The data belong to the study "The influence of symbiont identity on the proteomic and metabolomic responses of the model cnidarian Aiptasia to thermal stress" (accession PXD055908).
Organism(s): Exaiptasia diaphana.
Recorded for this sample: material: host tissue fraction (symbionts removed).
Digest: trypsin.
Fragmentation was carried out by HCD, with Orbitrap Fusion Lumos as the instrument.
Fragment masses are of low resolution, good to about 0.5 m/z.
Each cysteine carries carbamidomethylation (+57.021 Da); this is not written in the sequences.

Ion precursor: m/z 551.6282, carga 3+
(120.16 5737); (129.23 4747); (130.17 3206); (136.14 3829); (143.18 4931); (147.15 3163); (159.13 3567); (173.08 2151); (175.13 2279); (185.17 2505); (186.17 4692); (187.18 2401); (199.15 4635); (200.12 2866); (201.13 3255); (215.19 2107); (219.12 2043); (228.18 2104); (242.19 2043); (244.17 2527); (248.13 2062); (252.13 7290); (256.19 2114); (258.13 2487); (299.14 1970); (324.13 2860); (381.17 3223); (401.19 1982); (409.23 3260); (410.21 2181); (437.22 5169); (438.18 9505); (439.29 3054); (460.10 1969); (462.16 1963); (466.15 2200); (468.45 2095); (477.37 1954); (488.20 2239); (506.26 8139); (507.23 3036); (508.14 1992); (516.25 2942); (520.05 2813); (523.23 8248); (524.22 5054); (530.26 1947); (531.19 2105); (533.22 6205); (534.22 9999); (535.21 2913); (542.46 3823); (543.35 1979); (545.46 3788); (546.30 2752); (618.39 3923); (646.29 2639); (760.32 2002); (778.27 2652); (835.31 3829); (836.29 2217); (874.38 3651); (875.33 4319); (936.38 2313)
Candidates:
  ANIFVTATGCSGIITK 0.99
Mods: only the fixed ones; Molecular formula: C72H121N19O23S; Theoretical neutral mass: 1651.8603 Da; Mass error: +1.5 ppm; Intensity explained: 26%; Bond coverage: 11 of 15; From protein: Adenosylhomocysteinase (A0A913XDP4); Residues: 272-287; Protein's organism: Exaiptasia diaphana; Precursor neutral mass: 1651.863 Da; Order taken from the database: A1-N2, F4-V5, G12-I14
Peak assignments: 438.18 is b9++ | 120.16 is imm. F | 186.17 is b2 | 875.33 is b9 | 618.39 is y6 | 835.31 is y8 | 545.46 is b5 | 147.15 is y1 | 778.27 is y7 | 646.29 is b6 | 936.38 is y9 | 836.29 is y8 isotope | 531.19 is y5 | 248.13 is y2 | 760.32 is y7-H2O | 299.14 is b3